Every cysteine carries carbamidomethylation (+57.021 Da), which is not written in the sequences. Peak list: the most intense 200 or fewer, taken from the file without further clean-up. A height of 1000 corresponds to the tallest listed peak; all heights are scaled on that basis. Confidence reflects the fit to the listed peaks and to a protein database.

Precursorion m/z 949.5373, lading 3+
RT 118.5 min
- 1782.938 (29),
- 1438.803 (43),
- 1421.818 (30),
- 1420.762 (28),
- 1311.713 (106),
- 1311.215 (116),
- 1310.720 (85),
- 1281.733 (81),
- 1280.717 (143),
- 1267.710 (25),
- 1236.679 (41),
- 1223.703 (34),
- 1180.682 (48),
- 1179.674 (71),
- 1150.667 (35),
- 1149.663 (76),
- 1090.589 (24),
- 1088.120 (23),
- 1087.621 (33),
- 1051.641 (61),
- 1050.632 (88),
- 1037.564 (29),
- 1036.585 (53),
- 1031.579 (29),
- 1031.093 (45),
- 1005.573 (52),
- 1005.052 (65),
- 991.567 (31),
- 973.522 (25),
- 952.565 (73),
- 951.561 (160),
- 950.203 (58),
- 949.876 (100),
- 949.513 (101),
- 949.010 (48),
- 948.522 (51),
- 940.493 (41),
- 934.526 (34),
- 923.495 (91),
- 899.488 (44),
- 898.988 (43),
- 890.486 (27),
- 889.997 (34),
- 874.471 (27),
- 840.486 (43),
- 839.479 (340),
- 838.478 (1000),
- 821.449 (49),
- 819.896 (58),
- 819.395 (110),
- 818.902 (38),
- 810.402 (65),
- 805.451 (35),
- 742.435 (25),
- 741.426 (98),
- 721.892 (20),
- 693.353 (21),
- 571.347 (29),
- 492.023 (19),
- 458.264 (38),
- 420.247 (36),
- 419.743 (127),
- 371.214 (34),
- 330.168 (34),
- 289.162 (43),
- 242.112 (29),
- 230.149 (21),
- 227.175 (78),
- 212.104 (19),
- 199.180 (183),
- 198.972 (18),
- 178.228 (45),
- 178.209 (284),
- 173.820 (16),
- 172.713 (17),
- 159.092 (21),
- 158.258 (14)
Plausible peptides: unidentified

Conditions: Species of origin: Macaca mulatta. Sample details: material: depleted plasma; health: cortical injury of primary motor cortex; time: 14 days after injury (before second infusion). Proteolytic enzyme: trypsin. The instrument in this experiment was Orbitrap Fusion Lumos; ions were fragmented by HCD.